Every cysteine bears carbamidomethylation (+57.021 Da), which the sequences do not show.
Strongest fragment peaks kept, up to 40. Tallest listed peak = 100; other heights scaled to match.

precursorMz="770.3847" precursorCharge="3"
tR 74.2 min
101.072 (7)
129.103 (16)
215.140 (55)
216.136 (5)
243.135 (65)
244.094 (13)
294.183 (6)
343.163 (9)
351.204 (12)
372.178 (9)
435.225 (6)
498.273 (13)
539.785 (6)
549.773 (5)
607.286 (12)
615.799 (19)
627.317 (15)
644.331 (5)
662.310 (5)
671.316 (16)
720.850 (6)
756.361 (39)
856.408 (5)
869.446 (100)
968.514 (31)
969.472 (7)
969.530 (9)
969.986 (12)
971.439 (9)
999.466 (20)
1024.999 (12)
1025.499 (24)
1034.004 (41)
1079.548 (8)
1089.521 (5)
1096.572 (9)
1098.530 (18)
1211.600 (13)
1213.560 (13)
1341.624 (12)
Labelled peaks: 294.183 -> y(2), 351.204 -> y(3), 498.273 -> y(4), 627.317 -> y(5), 756.361 -> y(6), 869.446 -> y(7), 435.225 -> y(7)(2+), 968.514 -> y(8), 1096.572 -> y(9), 1211.600 -> y(10), 1034.004 -> y(18)(2+), 243.135 -> b(2), 372.178 -> b(3), 644.331 -> b(6), 999.466 -> b(9), 1098.530 -> b(10), 549.773 -> b(10)(2+), 1213.560 -> b(11), 607.286 -> b(11)(2+), 1341.624 -> b(12), 671.316 -> b(12)(2+), 720.850 -> b(13)(2+), 129.103 -> y(1)-H2O, 1079.548 -> y(9)-NH3, 539.785 -> y(9)-H2O(2+), 1024.999 -> y(18)-H2O(2+), 1025.499 -> y(18)-NH3(2+), 1089.521 -> y(19)-H2O(2+), 662.310 -> b(12)-H2O(2+), 215.140 -> a(2), 216.136 -> internal SK, 244.094 -> internal DQ, 343.163 -> internal VDQ, 101.072 -> immonium Q
Best candidate: LEEGSKPEEVDQVLEEFGFK
Conf.: 0.99
Could also be: none close
Modifications: none
Backbone bonds with an ion: 13 of 19
Taxon: Homo sapiens
Measured neutral mass: 2308.132 Da
Order not fixed by the main ion series: L1-E2, G4-K6, P7-E9, F19-K20

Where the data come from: Species sampled: Homo sapiens. The sample: clinical group: histologically normal; time: adult; material: liver; extract: basic reversed-phase peptide fractionation; method: basic reversed-phase fractionation, LTQ Orbitrap Velos; fraction: 04. Fragmentation type: HCD.